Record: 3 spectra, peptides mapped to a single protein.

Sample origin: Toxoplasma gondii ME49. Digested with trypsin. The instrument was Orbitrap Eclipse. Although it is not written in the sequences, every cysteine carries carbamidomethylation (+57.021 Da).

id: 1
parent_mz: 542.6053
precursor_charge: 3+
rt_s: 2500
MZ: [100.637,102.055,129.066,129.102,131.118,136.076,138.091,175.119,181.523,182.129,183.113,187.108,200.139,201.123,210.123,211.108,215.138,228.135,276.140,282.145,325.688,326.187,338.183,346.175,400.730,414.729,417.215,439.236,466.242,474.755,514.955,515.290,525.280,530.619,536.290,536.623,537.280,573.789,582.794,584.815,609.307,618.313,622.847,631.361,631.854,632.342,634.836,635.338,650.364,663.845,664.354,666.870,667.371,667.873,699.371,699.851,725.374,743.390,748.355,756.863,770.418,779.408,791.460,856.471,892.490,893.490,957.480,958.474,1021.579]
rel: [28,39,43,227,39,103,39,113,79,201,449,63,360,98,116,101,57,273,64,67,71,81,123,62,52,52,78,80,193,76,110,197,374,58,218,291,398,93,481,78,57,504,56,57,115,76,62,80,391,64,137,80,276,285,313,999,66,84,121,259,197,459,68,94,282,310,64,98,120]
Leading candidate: LNYADTAFASGRPSR
Match confidence: very high, 99%
What each peak is: 136.08 Y immonium, 175.12 y1, 200.14 a2, 210.12 b2-H2O, 211.11 b2-NH3, 228.14 b2, 439.24 y8++, 466.24 y9-NH3++, 474.76 y9++, 525.28 y10++, 573.79 y11-H2O++, 582.79 y11++, 609.31 y12-H2O++, 618.31 y12++, 699.85 y13++, 748.36 y14-NH3++, 756.86 y14++
Looks chimeric with: QVAGTM[+15.9949]KLELAQYR (3+), giving 338.18 y2, 537.28 y4, 650.36 y5, 779.41 y6, 892.49 y7

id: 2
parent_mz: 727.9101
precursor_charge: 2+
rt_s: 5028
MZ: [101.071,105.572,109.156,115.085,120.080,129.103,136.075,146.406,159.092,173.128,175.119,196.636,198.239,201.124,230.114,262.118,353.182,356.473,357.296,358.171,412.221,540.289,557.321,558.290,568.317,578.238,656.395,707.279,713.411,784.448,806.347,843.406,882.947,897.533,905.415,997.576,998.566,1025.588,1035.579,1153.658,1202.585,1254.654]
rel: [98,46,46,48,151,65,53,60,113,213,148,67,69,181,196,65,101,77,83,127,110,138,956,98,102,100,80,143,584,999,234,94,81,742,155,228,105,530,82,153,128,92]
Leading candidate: SLTQQLAGVPWVR
Match confidence: very high, 99%
What each peak is: 101.07 Q immonium, 159.09 W immonium, 173.13 a2, 175.12 y1, 201.12 b2, 230.11 int TQ, 358.17 int TQQ, 412.22 b4-H2O, 540.29 y4-NH3, 557.32 y4, 558.29 b5, 656.40 y5, 713.41 y6, 784.45 y7, 897.53 y8, 1025.59 y9, 1153.66 y10

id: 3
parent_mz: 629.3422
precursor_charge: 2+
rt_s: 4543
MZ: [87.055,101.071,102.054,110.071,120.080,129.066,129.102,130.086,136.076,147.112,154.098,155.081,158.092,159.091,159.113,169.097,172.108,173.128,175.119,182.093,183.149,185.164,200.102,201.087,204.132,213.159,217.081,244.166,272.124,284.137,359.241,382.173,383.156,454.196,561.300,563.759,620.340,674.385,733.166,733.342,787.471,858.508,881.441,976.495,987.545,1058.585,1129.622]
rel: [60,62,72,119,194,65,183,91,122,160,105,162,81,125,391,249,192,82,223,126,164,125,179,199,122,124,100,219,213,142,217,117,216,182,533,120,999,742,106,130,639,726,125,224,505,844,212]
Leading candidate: QAAEALLSDLAR
Match confidence: very high, 99%
What each peak is: 101.07 a1, 102.05 E immonium, 158.09 y1-NH3, 172.11 a2, 175.12 y1, 182.09 b2-H2O, 200.10 b2, 201.09 int AE, 272.12 int AAE, 359.24 y3, 382.17 b4-H2O, 383.16 b4-NH3, 454.20 b5-NH3, 561.30 y5, 620.34 p-H2O++, 674.39 y6, 787.47 y7, 858.51 y8, 881.44 b9-H2O, 987.55 y9, 1058.59 y10, 1129.62 y11

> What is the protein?
Uncharacterized protein (TGME49_213010, S8GRI2).

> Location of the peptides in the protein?
LNYADTAFASGRPSR (233-247), QAAEALLSDLAR (743-754), SLTQQLAGVPWVR (819-831).

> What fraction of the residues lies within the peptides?
40/1036 residues (4%).